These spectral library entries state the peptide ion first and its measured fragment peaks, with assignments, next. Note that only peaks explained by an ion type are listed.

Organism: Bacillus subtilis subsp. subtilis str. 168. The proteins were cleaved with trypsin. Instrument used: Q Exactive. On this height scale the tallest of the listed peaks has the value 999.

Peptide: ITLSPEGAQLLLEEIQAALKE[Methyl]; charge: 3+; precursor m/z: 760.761
101.071 137 "imm(Q)"
102.055 111 "imm(E)"
129.067 57 "internal GA"
162.076 582 "y1"
187.144 390 "a2"
197.129 321 "b2-H2O"
199.181 110 "internal LL-CO"
200.103 166 "internal AQ"
201.124 116 "internal LS"
215.139 632 "b2"
225.123 52 "internal LE-H2O"
227.103 102 "internal PE"
227.175 117 "internal LL"
241.082 59 "internal EE-H2O"
242.150 169 "internal QL"
242.186 276 "internal LK"
243.133 251 "internal LE"
259.093 216 "internal EE"
271.140 164 "internal QAA"
273.145 116 "y2-NH3"
284.124 112 "internal PEG"
284.160 63 "internal TLS-H2O"
290.171 999 "y2"
302.171 95 "internal TLS"
310.213 334 "b3-H2O"
313.187 80 "internal AQL"
353.182 68 "internal EIQ-H2O"
354.166 52 "internal LEE-H2O"
355.161 105 "internal PEGA"
371.194 59 "internal EIQ"
372.178 259 "internal LEE"
384.222 130 "internal IQAA"
387.261 40 "a4"
397.246 113 "b4-H2O"
403.256 224 "y3"
415.256 242 "b4"
474.293 180 "y4"
483.220 222 "internal PEGAQ"
485.263 91 "internal LLEE"
500.237 60 "internal EEIQ"
545.331 254 "y5"
655.376 53 "y6-H2O"
656.362 128 "y6-NH3"
673.389 182 "y6"
698.372 117 "b7"
751.399 86 "b8-H2O"
769.410 241 "b8"
786.470 193 "y7"
879.457 172 "b9-H2O"
897.470 530 "b9"
915.514 196 "y8"
992.542 188 "b10-H2O"
1010.554 531 "b10"
1044.558 386 "y9"
1105.623 110 "b11-H2O"
1123.637 323 "b11"
1157.642 346 "y10"
1236.722 110 "b12"
1270.724 127 "y11"
1383.809 41 "y12"
1866.023 55 "y17"
Chance of being right: 0.85

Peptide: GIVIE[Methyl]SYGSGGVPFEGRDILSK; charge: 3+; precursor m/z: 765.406
102.056 27 "imm(E)"
120.081 104 "imm(F)"
129.102 294 "y1-H2O"
130.086 104 "y1-NH3"
136.076 167 "imm(Y)"
143.118 472 "a2"
147.113 189 "y1"
157.097 60 "internal GV"
171.113 550 "b2"
185.165 259 "internal IV-CO"
197.129 46 "internal VP"
199.180 120 "internal IL-CO"
201.124 51 "internal LS"
202.082 36 "internal GSG"
203.101 23 "internal E[Methyl]S-CO"
213.087 54 "internal E[Methyl]S-H2O"
213.160 108 "internal IV"
216.134 44 "y2-H2O"
227.176 50 "internal IL"
229.118 31 "internal DI"
229.155 96 "internal IE[Methyl]-CO"
231.097 43 "internal E[Methyl]S"
234.145 225 "y2"
257.149 138 "internal IE[Methyl]"
270.181 999 "b3"
301.151 82 "internal SGGV"
342.204 45 "internal DIL"
347.229 70 "y3"
355.271 40 "a4"
356.220 73 "internal VIE[Methyl]"
383.266 88 "b4"
460.313 47 "y4"
581.309 79 "y10 2+"
759.894 48 "y15 2+"
788.456 44 "y7"
917.497 26 "y8"
1062.546 26 "y20 2+"
1143.605 41 "y10-H2O"
1161.625 820 "y10"
1374.739 27 "y13"
1681.842 51 "y16"
1768.876 184 "y17"
1911.938 176 "y18"
Chance of being right: 0.90